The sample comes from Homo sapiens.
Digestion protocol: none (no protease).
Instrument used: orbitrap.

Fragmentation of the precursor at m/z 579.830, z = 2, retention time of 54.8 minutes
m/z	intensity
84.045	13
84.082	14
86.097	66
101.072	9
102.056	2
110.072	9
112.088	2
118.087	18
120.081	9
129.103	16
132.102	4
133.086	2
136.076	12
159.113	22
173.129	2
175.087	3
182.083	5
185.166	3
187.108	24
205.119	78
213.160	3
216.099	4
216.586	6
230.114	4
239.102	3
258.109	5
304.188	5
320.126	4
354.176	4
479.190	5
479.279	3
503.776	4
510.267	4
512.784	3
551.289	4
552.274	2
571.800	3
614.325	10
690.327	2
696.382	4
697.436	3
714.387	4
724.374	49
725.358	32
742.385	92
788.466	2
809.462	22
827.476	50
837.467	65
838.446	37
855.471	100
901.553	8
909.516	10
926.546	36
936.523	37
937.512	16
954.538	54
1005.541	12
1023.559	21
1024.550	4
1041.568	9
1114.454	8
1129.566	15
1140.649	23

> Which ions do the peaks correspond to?
m/z 84.05: imm E-H2O
m/z 86.10: imm L/I
m/z 101.07: a1
m/z 102.06: imm E
m/z 112.09: imm R-NH3
m/z 118.09: y1
m/z 185.17: internal IV-CO
m/z 187.11: y2-H2O
m/z 205.12: y2
m/z 213.16: internal IV
m/z 216.10: internal SQ
m/z 230.11: a2
m/z 258.11: b2
m/z 304.19: y3
m/z 510.27: b4-NH3
m/z 614.33: b5
m/z 714.39: a6
m/z 724.37: b6-H2O
m/z 725.36: b6-NH3
m/z 742.39: b6
m/z 788.47: y7
m/z 827.48: a7
m/z 837.47: b7-H2O
m/z 838.45: b7-NH3
m/z 855.47: b7
m/z 901.55: y8
m/z 926.55: a8
m/z 936.52: b8-H2O
m/z 937.51: b8-NH3
m/z 954.54: b8
m/z 1023.56: b9-H2O
m/z 1024.55: b9-NH3
m/z 1041.57: b9

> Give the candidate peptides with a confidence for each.
QEIRSQIVSV
Probability correct: 99%